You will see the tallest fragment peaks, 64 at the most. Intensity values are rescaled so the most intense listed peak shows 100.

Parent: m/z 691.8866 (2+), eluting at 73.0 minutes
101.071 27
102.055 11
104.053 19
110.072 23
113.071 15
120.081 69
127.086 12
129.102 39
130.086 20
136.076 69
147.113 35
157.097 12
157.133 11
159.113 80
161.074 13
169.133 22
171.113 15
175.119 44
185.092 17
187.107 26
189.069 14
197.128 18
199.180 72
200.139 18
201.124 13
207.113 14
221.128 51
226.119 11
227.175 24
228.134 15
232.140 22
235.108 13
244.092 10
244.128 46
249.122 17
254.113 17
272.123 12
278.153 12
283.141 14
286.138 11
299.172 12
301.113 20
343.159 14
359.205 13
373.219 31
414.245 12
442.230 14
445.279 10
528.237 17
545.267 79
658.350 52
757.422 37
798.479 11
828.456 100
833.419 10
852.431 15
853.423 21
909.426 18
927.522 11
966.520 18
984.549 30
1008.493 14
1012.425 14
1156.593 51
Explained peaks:
102.055  E immonium
175.119  y1
199.180  a2
227.175  b2
228.134  int GVA
232.140  y2
272.123  int DGV
286.138  int LGD
343.159  int LGDG
528.237  y5-NH3
545.267  y5
658.350  y6
757.422  y7
828.456  y8
927.522  y9
984.549  y10
1156.593  y12
Best hit: ILGDGVAVIPSEGR (confident)
Mods: none; Elemental formula: C60H103N17O20; Calculated mass: 1381.7565 Da; Cleavages seen: 9 of 13; Observed mass: 1381.759 Da

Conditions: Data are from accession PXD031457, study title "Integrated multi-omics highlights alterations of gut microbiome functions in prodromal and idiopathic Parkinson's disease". Sample conditions: organism: human gut metagenome; material: feces. The proteins had been digested by trypsin. Instrument: Q Exactive HF.